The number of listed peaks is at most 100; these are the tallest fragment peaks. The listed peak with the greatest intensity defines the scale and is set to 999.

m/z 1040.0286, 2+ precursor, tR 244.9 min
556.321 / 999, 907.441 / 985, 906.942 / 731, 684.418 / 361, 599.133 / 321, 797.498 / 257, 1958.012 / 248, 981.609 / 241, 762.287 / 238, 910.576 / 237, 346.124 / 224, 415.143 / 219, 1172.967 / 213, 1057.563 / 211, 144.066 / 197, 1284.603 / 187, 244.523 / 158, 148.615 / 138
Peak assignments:
m/z 556.32: y5
m/z 684.42: y6
m/z 797.50: y7
m/z 910.58: y8
m/z 981.61: y9
m/z 144.07: b1
m/z 346.12: b3
m/z 415.14: b4-18
Proposed sequence: (ac)-TSDSYQC(cam)TLAIIKPNAVR
Estimated confidence: fairly confident
PTMs: acetylation on the N-terminus and carbamidomethylation on C7; Formula: C89H147N25O30S; Theoretical neutral mass: 2078.0466 Da; Precursor mass error: -1.9 ppm; Explained intensity: 44%; Bond coverage: 7 of 17; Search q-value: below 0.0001; Protein: Nucleoside diphosphate kinase homolog 5 (TRIADDRAFT_50304, B3RY67); Precursor neutral mass: 2078.043 Da; Stretches of unproven order: S2-D3, S4-L9, P14-R18

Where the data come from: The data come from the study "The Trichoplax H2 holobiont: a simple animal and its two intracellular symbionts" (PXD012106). This one is from Trichoplax sp. H2. Sample conditions: material: whole animals. The protein sample was treated with trypsin for digestion. Instrument: Q Exactive (fragmentation by HCD).